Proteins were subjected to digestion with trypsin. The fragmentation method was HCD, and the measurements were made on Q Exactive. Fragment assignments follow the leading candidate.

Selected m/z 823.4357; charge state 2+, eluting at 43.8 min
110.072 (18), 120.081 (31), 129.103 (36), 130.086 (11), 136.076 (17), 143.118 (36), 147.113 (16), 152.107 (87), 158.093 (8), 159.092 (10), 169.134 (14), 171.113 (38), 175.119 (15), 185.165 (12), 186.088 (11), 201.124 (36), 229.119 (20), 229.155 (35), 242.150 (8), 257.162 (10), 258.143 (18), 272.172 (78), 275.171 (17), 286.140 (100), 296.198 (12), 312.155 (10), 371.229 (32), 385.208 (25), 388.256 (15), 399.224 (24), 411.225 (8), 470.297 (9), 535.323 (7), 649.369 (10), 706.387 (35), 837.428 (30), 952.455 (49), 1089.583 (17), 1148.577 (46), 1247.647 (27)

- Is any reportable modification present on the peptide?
  Yes, the peptide is modified: crotonylation on K6.

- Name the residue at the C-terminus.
  K, lysine.

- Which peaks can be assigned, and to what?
  F immonium (120.081), y1-H2O+ (129.103), y1-NH3+ (130.086), a2+ (143.118), y1+ (147.113), b2+ (171.113), internal ID-CO (201.124), internal ID (229.119), internal LQ (242.150), y2-H2O+ (257.162), a3+ (258.143), y2+ (275.171), b3+ (286.140), internal VK[+68.0262] (296.198), internal K[+68.0262]D (312.155), y3-NH3+ (371.229), y3+ (388.256), b4+ (399.224), internal VK[+68.0262]D (411.225), y4+ (535.323), y6+ (649.369), y7+ (706.387), y8+ (837.428), y9+ (952.455), y10+ (1148.577), y11+ (1247.647)

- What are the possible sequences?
  1. GIDIVK[+68.0262]DMGGGFLQK (0.99)

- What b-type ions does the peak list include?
  b2, b3 and b4.

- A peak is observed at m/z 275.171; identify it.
  Ion y2+ is the peak at m/z 275.171: the last 2 residues (QK), charge 1+.

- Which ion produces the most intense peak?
  Ion: b3+. m/z: 286.140. Corresponds to the first 3 residues (GID), charge 1+.